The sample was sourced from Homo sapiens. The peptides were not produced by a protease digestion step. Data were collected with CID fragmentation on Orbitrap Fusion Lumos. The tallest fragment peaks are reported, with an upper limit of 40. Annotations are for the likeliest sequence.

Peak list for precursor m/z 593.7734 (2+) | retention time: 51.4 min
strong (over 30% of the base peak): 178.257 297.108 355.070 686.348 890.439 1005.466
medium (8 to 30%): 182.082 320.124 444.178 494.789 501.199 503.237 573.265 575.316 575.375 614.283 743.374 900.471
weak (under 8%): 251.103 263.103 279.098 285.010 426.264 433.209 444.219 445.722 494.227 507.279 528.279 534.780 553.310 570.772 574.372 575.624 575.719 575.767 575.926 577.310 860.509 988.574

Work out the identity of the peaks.
182.082 = y1 +Y, 297.108 = y2 +D, 444.178 = y3 +F, 501.199 = y4 +G, 614.283 = y5 +L, 444.219 = b4, 573.265 = b5 +E, 686.348 = b6 +L, 743.374 = b7 +G, 890.439 = b8 +F, 445.722 = b8++, 1005.466 = b9 +D, 503.237 = b9++, 279.098 = y2-H2O, 494.227 = b9-H2O++, 263.103 = int. FD, 320.124 = int. GFD, 433.209 = int. LGFD

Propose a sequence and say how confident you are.
RTGEELGFDY
Match probability: 99%

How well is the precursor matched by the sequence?
Against the calculated m/z of 593.7724, the error is +1.7 ppm.